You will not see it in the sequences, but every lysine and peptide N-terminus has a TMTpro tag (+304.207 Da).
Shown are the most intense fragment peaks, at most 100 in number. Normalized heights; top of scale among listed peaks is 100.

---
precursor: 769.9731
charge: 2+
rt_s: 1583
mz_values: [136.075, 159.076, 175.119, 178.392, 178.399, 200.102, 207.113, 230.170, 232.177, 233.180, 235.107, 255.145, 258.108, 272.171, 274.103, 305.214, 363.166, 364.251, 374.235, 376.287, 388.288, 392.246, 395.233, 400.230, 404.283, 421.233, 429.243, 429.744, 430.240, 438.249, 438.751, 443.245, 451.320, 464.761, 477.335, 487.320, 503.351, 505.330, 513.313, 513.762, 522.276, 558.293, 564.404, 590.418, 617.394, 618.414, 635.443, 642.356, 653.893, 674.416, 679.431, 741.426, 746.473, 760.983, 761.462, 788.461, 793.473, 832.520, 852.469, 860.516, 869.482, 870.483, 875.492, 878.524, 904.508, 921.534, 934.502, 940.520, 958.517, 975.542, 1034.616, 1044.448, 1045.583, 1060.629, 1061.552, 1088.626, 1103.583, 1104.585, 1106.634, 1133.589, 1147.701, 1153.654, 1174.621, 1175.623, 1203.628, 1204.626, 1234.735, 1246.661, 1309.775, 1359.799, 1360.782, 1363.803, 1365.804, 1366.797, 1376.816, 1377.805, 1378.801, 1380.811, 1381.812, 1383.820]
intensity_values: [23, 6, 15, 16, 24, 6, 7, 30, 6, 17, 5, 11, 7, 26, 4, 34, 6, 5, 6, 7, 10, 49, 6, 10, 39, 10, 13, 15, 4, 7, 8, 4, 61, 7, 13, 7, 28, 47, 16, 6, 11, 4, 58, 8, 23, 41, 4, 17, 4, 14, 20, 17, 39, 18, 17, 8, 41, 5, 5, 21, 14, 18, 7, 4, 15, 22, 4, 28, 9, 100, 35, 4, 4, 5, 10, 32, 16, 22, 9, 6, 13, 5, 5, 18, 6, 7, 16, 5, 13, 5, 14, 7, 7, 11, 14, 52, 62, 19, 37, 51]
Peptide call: SILQNDIK 99%
Modifications: only the fixed ones
Elemental formula: C56[13C]14H121N13[15N]4O20
Calculated monoisotopic mass: 1537.9325 Da
Precursor mass error: -0.5 ppm
Share of listed intensity explained: 40%
Cleavages seen: 7 of 7
Protein: ATP synthase assembly factor FMC1, mitochondrial (FMC1, P40491)
Position in protein: 85-92
Species: Saccharomyces cerevisiae
Neutral mass: 1537.932 Da
Matched peaks: 305.214 = cleaved tag, 364.251 = a1, 392.246 = b1, 451.320 = y1, 477.335 = a2, 487.320 = b2-H2O, 505.330 = b2, 564.404 = y2, 590.418 = a3, 618.414 = b3, 679.431 = y3, 746.473 = b4, 761.462 = precursor-NH3^2, 793.473 = y4, 832.520 = a5, 860.516 = b5, 904.508 = y5-NH3, 921.534 = y5, 958.517 = b6-NH3, 975.542 = b6, 1034.616 = y6, 1060.629 = a7, 1088.626 = b7, 1147.701 = y7

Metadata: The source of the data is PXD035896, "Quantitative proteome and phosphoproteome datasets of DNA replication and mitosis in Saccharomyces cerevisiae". Sample from Saccharomyces cerevisiae. The sample: strain: W303; material: cells; genotype: wild type; medium: YEPD (yeast extract, peptone, glucose); method: TMT isobaric labelling. The proteins had been digested by trypsin. Fragmentation = HCD.